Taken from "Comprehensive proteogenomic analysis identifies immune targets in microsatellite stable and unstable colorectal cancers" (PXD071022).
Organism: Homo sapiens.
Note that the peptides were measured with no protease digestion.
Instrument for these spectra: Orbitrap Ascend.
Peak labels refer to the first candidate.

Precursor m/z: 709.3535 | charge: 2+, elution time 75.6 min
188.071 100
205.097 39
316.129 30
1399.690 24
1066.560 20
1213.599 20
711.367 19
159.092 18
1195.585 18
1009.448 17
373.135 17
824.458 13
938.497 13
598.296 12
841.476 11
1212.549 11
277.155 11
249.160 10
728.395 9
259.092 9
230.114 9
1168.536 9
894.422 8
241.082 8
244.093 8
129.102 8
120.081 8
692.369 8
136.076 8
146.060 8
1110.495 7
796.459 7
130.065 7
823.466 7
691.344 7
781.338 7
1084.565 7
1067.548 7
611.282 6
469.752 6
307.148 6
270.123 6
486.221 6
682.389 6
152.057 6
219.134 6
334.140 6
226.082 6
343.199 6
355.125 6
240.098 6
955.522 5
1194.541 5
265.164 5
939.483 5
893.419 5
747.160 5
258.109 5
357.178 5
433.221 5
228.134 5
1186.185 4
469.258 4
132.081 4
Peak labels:
mz,ion
205.097,y1 +W
334.140,y2 +E
258.109,b2 +QE
728.395,b6
841.476,b7 +L
955.522,b8 +N
1084.565,b9 +E
1213.599,b10 +E
316.129,y2-H2O
240.098,b2-H2O
241.082,b2-NH3
711.367,b6-NH3
823.466,b7-H2O
824.458,b7-NH3
938.497,b8-NH3
469.258,b8-H2O(2+)
469.752,b8-NH3(2+)
1066.560,b9-H2O
598.296,b10-H2O(2+)
230.114,a2
226.082,int. NE-H2O
228.134,int. LN
244.093,int. NE
259.092,int. EE
343.199,int. TQI
355.125,int. NEE-H2O
357.178,int. LNE
373.135,int. NEE
486.221,int. LNEE
159.092,immonium W
First choice: QEKTQILNEEW (very strong, 99%)
PTMs: none; Chemical formula: C62H96N16O22; Bonds covered: 6 of 10; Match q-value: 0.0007; Measured neutral mass: 1416.692 Da; Order not fixed by the main ion series: Q1-E2, K3-I6